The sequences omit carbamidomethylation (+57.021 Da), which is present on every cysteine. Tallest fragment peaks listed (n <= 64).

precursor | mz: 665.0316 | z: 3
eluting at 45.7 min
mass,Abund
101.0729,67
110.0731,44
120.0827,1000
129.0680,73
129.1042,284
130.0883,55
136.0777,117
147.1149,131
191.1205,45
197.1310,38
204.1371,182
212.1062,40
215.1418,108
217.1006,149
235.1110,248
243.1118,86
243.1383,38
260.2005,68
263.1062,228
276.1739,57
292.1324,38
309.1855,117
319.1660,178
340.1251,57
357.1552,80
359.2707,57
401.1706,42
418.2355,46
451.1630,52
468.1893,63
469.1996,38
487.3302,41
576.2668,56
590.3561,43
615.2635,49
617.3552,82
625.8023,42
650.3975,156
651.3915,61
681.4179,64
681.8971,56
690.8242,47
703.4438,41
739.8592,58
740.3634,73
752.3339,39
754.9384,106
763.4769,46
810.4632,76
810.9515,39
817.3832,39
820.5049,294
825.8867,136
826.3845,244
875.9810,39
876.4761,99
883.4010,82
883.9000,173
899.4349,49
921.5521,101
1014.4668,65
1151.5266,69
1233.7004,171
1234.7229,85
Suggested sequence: AGNNQFKPNTTGIYQVLK (0.99)
Precursor mass error: +15.1 ppm | Precursor neutral mass: 1992.073 Da
Labelled peaks:
- a2, 101.07
- immonium F, 120.08
- b2, 129.07
- y1-18, 129.10
- y1-17, 130.09
- immonium Y, 136.08
- y1, 147.11
- PN internal, 212.11
- b3, 243.11
- y2, 260.20
- FK internal, 276.17
- YQ internal, 292.13
- b4, 357.16
- y3, 359.27
- b5-17, 468.19
- y4, 487.33
- b6-17, 615.26
- y11(2+), 617.36
- y5, 650.40
- y13(2+), 754.94
- y6, 763.48
- y7, 820.50
- y8, 921.55
- y11, 1233.70

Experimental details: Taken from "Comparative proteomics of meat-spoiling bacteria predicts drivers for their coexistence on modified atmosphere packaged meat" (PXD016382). Conditions of this sample: material: bacterial cells; medium: meat simulation medium; time: exponential growth phase. Enzyme: trypsin. Run on Q Exactive HF-X, fragmented with HCD.